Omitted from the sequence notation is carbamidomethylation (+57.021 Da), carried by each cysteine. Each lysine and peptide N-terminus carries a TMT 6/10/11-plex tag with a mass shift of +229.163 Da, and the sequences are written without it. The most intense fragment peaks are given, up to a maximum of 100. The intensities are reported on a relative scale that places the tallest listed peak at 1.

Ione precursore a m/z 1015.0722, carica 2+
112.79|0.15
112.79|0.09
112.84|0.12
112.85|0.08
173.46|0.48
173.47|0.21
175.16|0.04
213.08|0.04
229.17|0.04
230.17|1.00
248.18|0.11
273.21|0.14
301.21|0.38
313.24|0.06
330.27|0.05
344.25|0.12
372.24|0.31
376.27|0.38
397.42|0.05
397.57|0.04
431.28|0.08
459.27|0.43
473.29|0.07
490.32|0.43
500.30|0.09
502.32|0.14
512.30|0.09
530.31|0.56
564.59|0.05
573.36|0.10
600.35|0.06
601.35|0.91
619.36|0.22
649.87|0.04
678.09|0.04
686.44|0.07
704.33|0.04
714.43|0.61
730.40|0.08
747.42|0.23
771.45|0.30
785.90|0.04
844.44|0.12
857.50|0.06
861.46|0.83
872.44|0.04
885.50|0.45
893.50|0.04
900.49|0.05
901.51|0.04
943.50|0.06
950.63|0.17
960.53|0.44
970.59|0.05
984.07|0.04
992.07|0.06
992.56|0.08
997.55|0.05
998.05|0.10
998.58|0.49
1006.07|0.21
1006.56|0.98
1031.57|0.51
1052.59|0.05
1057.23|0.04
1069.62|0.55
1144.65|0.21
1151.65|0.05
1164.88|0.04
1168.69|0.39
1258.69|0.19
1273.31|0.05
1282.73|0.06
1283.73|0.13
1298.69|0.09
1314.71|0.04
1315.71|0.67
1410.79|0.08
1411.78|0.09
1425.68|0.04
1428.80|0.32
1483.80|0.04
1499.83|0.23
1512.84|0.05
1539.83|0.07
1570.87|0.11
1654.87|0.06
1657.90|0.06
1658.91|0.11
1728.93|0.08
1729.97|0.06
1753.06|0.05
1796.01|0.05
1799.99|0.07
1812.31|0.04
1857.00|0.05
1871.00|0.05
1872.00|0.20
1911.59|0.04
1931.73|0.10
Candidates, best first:
1) AASAALGNLAVNQENK, 99%
Modifications: only the fixed ones
Elemental formula: C81[13C]8H151N23[15N]2O28
Theoretical neutral mass: 2028.1369 Da
Precursor mass error: -3.5 ppm
Backbone bonds with an ion: 15 of 15
Taxon: Chaetomium thermophilum
Neutral mass: 2028.130 Da
Residues whose order the peaks leave open: none
Peak labels: intact tag (230.17); a1 (273.21); b1 (301.21); a2 (344.25); b2 (372.24); y1 (376.27); a3 (431.28); b3 (459.27); y2-NH3 (473.29); y2 (490.32); a4 (502.32); b4-H2O (512.30); b4 (530.31); a5 (573.36); b5 (601.35); y3 (619.36); a6 (686.44); b6 (714.43); y4-NH3 (730.40); y4 (747.42); b7 (771.45); y5-NH3 (844.44); a8 (857.50); y5 (861.46); b8 (885.50); y6-NH3 (943.50); y6 (960.53); a9 (970.59); b9 (998.58); parent-H2O++ (1006.07); parent-NH3++ (1006.56); y7 (1031.57); b10-NH3 (1052.59); b10 (1069.62); y8 (1144.65); b11 (1168.69); y9 (1258.69); b12 (1282.73); y10-NH3 (1298.69); y10 (1315.71); b13 (1410.79); b13 M+1 (1411.78); y11 (1428.80); y12 (1499.83); b14 (1539.83); y13 (1570.87); y14 (1657.90); y14 M+1 (1658.91); y15 (1728.93)

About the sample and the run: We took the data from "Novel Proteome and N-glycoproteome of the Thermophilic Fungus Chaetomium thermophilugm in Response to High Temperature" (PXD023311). Organism: Thermochaetoides thermophila. Conditions of this sample: strain: CGMCC 3.17990; material: mycelium; medium: CCM medium; time: 3 days growth; temperature: 30, 50 and 55 °C mixed in one TMT set; fraction: 9. Proteolytic enzyme: trypsin. Precursors were fragmented using HCD; instrument: Q Exactive Plus.